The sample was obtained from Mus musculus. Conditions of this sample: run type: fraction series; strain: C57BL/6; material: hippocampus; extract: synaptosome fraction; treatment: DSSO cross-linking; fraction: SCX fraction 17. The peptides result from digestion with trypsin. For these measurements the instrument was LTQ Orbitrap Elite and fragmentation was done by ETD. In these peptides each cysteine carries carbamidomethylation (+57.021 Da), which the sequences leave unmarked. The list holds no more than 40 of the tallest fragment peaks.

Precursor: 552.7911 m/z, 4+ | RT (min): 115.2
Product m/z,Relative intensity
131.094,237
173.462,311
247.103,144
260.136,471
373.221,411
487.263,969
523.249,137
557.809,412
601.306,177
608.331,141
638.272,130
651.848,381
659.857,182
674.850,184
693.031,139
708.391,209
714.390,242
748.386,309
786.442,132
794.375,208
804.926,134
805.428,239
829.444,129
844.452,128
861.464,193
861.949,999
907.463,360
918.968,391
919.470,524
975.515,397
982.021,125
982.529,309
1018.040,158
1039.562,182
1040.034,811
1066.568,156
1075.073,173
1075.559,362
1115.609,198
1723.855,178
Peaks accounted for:
131.09 → z1 +K
260.14 → z2 +E
373.22 → z3 +I
487.26 → z4 +N
601.31 → z5 +N
714.39 → z6 +L
861.46 → z7 +F
557.81 → z9 2+ +RP
608.33 → z10 2+ +T
651.85 → z11 2+ +S
708.39 → z12 2+ +I
786.44 → z13 2+ +R
982.02 → z16 2+ +LYD
693.03 → z17 3+ +N
247.10 → c2 +DN
523.25 → c4 +LY
638.27 → c5 +D
794.38 → c6 +R
907.46 → c7 +I
674.85 → c11 2+
748.39 → c12 2+ +F
804.93 → c13 2+ +L
861.95 → c14 2+ +N
918.97 → c15 2+ +N
975.52 → c16 2+ +I
1040.03 → c17 2+ +E
805.43 → c13 2+ M+1
919.47 → c15 2+ M+1
Sequence: DNLYDRISTRPFLNNIEK (99%)
Calculated monoisotopic mass: 2207.1335 Da | Matched intensity: 79% | Bonds covered: 15 of 17 | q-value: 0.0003 | Protein: Phosphoinositide 3-kinase regulatory subunit 4 (Pik3r4, Q8VD65) | Neutral mass: 2207.135 Da | Order taken from the database: L3-Y4, R10-P11